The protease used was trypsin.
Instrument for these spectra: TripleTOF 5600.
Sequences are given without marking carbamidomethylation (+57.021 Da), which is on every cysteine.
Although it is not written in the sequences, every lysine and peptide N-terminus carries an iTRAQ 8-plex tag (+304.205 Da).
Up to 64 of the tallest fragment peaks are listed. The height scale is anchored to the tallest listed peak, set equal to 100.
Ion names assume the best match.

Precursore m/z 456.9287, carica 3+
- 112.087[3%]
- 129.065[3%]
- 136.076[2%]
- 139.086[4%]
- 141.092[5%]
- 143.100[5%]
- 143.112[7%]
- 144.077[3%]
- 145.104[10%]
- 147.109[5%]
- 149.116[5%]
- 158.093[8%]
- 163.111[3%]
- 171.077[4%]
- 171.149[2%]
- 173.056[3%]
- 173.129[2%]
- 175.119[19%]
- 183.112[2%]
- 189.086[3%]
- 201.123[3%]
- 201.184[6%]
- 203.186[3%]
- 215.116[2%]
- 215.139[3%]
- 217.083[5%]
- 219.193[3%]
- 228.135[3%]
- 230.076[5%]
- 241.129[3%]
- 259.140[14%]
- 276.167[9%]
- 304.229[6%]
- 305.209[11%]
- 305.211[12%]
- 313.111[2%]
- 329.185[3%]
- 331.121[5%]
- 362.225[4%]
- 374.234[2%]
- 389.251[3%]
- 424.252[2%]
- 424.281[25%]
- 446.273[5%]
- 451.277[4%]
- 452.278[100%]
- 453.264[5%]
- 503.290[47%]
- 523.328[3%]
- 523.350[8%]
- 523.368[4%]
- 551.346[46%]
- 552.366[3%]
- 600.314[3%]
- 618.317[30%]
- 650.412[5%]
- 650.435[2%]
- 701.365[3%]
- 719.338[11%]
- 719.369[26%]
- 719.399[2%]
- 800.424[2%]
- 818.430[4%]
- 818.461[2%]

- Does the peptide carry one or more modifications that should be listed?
  No.

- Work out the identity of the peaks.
  imm(R-17) (112.087), y1-17 (158.093), internal DG (173.056), internal VT-28 (173.129), y1 (175.119), internal VT-18 (183.112), internal VT (201.123), internal IT (215.139), internal DGG (230.076), y2-17 (259.140), y2 (276.167), whole tag (305.211), internal TDGG (331.121), y3 (389.251), a1 (424.281), y4 (446.273), b1 (452.278), y5 (503.290), a2 (523.350), b2 (551.346), y6-18 (600.314), y6 (618.317), b3 (650.412), y7-18 (701.365), y7 (719.369), y8-18 (800.424), y8 (818.430)

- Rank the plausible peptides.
  FVVTDGGITR
Certainty: firm
Also possible: none

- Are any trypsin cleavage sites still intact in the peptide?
  There are none.

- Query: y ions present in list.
  y1, y2, y3, y4, y5, y6, y7 and y8.